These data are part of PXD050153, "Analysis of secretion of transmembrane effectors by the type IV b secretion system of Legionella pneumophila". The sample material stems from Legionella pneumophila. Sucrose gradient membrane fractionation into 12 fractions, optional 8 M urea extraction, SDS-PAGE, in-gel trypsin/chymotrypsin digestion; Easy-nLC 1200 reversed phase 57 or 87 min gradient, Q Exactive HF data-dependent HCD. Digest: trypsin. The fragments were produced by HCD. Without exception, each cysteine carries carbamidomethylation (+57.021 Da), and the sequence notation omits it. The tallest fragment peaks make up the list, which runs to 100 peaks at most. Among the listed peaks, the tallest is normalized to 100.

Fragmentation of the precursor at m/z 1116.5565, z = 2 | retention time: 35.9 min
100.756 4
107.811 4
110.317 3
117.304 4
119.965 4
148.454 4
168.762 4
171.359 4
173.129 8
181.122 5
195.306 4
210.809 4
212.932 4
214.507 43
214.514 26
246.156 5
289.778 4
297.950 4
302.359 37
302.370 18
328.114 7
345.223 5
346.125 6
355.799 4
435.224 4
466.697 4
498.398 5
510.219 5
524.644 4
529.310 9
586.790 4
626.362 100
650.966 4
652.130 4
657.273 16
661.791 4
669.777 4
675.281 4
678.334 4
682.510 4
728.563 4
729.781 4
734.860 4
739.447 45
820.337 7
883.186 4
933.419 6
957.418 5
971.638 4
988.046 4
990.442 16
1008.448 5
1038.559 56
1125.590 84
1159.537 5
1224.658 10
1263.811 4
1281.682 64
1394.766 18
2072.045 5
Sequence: TVESEEYLGVSPSDLPPSVAR 99%
Molecular formula: C97H154N24O36 | Error: +1.2 ppm | Intensity explained: 63% | Bonds covered: 11 of 20 | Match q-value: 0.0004
Fragment ions: 173.129 a2 | 246.156 y2 | 328.114 ESE-H2O internal | 345.223 y3 | 346.125 ESE internal | 529.310 y5 | 626.362 y6 | 657.273 b6-H2O | 675.281 b6 | 739.447 y7 | 820.337 b7-H2O | 933.419 b8-H2O | 990.442 b9-H2O | 1008.448 b9 | 1038.559 y10 | 1125.590 y11 | 1224.658 y12 | 1281.682 y13 | 1394.766 y14